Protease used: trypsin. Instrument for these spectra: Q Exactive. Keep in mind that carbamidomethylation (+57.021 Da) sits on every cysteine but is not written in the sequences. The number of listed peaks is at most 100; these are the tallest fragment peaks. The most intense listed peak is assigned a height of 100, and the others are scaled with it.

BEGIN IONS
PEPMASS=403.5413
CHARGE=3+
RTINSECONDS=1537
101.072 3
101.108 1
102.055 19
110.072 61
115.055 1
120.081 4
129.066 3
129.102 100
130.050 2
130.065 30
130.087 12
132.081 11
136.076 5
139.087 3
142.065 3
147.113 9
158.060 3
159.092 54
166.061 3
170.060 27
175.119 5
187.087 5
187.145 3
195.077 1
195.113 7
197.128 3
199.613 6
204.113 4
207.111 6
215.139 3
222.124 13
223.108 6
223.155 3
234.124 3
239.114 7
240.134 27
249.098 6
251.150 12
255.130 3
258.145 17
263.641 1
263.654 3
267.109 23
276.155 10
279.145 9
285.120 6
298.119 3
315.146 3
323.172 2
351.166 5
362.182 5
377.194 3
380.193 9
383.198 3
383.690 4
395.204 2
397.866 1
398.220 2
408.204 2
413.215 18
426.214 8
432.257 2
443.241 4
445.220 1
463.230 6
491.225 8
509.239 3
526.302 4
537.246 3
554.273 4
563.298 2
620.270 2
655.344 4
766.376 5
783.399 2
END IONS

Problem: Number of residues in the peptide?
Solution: 9 residues long.

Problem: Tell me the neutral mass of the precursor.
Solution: That works out to 1207.602 Da: (m/z − 1.00728) × 3.

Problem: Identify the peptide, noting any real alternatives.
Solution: (-17.03)-QKWQELHEK 0.99

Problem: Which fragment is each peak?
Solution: 147.113: y1+, 276.155: y2+, 413.215: y3+, 207.111: y3++, 526.302: y4+, 263.654: y4++, 655.344: y5+, 783.399: y6+, 240.134: b2+, 426.214: b3+, 554.273: b4+, 129.102: y1-H2O+, 130.087: y1-NH3+, 258.145: y2-H2O+, 395.204: y3-H2O+, 766.376: y6-NH3+, 383.198: y6-H2O++, 383.690: y6-NH3++, 222.124: b2-H2O+, 223.108: b2-NH3+, 408.204: b3-H2O+, 537.246: b4-NH3+, 398.220: a3+, 397.866: precursor-NH3+++, 223.155: internal-LH-CO, 239.114: internal-HE-CO, 249.098: internal-HE-H2O, 251.150: internal-LH, 267.109: internal-HE, 315.146: internal-WQ, 362.182: internal-ELH-H2O, 380.193: internal-ELH, 443.241: internal-KWQ, 509.239: internal-ELHE, 101.072: Imm-Q, 101.108: Imm-K, 102.055: Imm-E, 110.072: Imm-H, 159.092: Imm-W

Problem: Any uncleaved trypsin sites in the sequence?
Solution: Uncut after K2; total 1.

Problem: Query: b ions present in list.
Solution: b2, b3 and b4.